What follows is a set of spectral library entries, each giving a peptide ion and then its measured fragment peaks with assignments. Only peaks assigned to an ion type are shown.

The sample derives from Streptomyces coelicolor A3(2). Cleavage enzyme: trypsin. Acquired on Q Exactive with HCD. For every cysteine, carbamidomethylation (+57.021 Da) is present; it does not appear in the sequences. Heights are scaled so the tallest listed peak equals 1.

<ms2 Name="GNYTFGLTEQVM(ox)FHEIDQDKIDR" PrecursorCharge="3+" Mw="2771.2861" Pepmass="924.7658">
<mzs>101.07 110.07 120.08 136.07 155.04 172.07 175.12 205.10 221.13 237.12 247.11 249.12 265.12 288.13 290.14 306.14 307.14 335.13 359.15 418.17 419.15 436.18 531.32 756.39 774.41 799.40 831.39 889.44 978.47 1002.51 1010.48 1063.52 1095.52 1096.02 1131.55 1132.55 1268.61 1415.68</mzs>
<intensities>0.037 0.128 0.194 1.000 0.169 0.389 0.427 0.044 0.052 0.056 0.054 0.060 0.089 0.036 0.036 0.082 0.035 0.180 0.052 0.115 0.051 0.052 0.344 0.043 0.268 0.051 0.048 0.168 0.127 0.230 0.037 0.146 0.095 0.182 0.108 0.121 0.102 0.093</intensities>
<label>"imm Q" "imm H" "imm F" "imm Y" "b2-NH3+" "b2+" "y1+" "internal FG" "internal TF-CO" "internal YT-CO" "internal VM(ox)" "internal TF" "internal YT" "internal TFG-H2O" "y2+" "internal TFG" "a3+" "b3+" "internal TEQ" "b4-H2O+" "b4-NH3+" "b4+" "y4+" "y6-H2O+" "y6+" "y13-CH4SO++" "y13++" "y7+" "y16-CH4SO++" "y8+" "y16++" "y18-CH4SO++" "y18++" "y18++ isotope" "y9+" "y9+ isotope" "y10+" "y11+"</label>
</ms2>
Estimated probability: 0.99

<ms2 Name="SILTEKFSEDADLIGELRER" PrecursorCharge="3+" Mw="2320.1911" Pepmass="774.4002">
<mzs>102.05 120.08 143.12 158.09 171.11 173.13 175.12 187.07 201.12 287.17 493.29 493.79 586.32 707.70 742.38 751.87 825.40 825.91 889.45 889.95 945.46 953.97</mzs>
<intensities>0.075 0.318 0.057 0.056 0.058 1.000 0.254 0.068 0.558 0.067 0.282 0.322 0.187 0.073 0.103 0.286 0.346 0.594 0.203 0.299 0.065 0.189</intensities>
<label>"imm E" "imm F" "internal IG-CO" "y1-NH3+" "internal IG" "a2+" "y1+" "internal DA" "b2+" "y4++" "y8++" "y8++ isotope" "y10++" "y18+++" "y6-NH3+" "y13++" "y14++" "y14++ isotope" "y15++" "y15++ isotope" "y16-NH3++" "y16++"</label>
</ms2>
Estimated probability: 0.99

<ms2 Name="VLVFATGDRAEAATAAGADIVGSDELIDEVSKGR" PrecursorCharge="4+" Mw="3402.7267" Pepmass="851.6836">
<mzs>101.07 120.08 129.06 143.08 155.08 173.09 175.12 185.16 191.12 200.10 201.12 213.16 219.11 219.15 229.12 232.14 244.09 245.07 247.14 312.23 315.13 318.18 357.17 360.23 447.26 546.33 622.31 675.37 692.86 693.36 702.85 752.38 790.40 808.92 866.43 903.48 930.46 965.98 1016.57 1145.61 1159.60 1260.63 1347.67 1404.69 1503.76</mzs>
<intensities>0.069 0.331 0.120 0.066 0.110 0.099 0.083 0.869 0.067 0.071 0.117 1.000 0.081 0.123 0.076 0.114 0.173 0.078 0.089 0.212 0.194 0.085 0.087 0.087 0.219 0.106 0.082 0.261 0.057 0.080 0.150 0.144 0.315 0.081 0.057 0.236 0.131 0.108 0.128 0.107 0.061 0.079 0.081 0.350 0.153</intensities>
<label>"internal AG-CO" "imm F" "internal AG" "internal AA" "internal AT-H2O" "internal AT" "y1+" "a2+" "internal FA-CO" "internal AAG" "internal DI-CO" "b2+" "internal FA" "internal VF-CO" "internal DI" "y2+" "internal GAD" "internal DE" "internal VF" "b3+" "internal AGAD" "internal VFA" "internal GADI" "y3+" "y4+" "y5+" "y11-NH3++" "y6+" "b14-H2O++" "b14-H2O++ isotope" "y13++" "y14++" "y7+" "y15++" "y16++" "y8+" "y18++" "y19++" "y9+" "y10+" "b11+" "y11+" "y12+" "y13+" "y14+"</label>
</ms2>
Estimated probability: 0.99

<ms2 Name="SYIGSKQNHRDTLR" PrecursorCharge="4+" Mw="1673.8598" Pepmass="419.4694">
<mzs>110.07 112.09 136.07 143.12 158.09 171.11 175.12 198.12 216.13 223.11 251.10 288.20 330.69 389.25 389.88 399.22 437.90 447.73 456.24 475.59 504.28 511.26 511.76 520.27 575.80 584.32 619.32 627.83 643.35 647.34 647.83 656.34 780.40 894.45</mzs>
<intensities>0.080 0.034 0.571 0.027 0.047 0.057 0.256 0.021 0.040 1.000 0.077 0.024 0.018 0.168 0.027 0.046 0.134 0.026 0.081 0.055 0.055 0.038 0.082 0.190 0.022 0.074 0.028 0.070 0.029 0.038 0.105 0.371 0.024 0.023</intensities>
<label>"imm H" "imm R-NH3" "imm Y" "internal IG-CO" "y1-NH3+" "internal IG" "y1+" "internal SK-H2O" "internal SK" "a2+" "b2+" "y2+" "y5++" "y3+" "y9+++" "y6++" "y11+++" "y7-NH3++" "y7++" "y12+++" "y4+" "y8-H2O++" "y8-NH3++" "y8++" "y9-NH3++" "y9++" "y10-NH3++" "y10++" "y5-NH3+" "y11-H2O++" "y11-NH3++" "y11++" "y6-NH3+" "y7-NH3+"</label>
</ms2>
Estimated probability: 0.99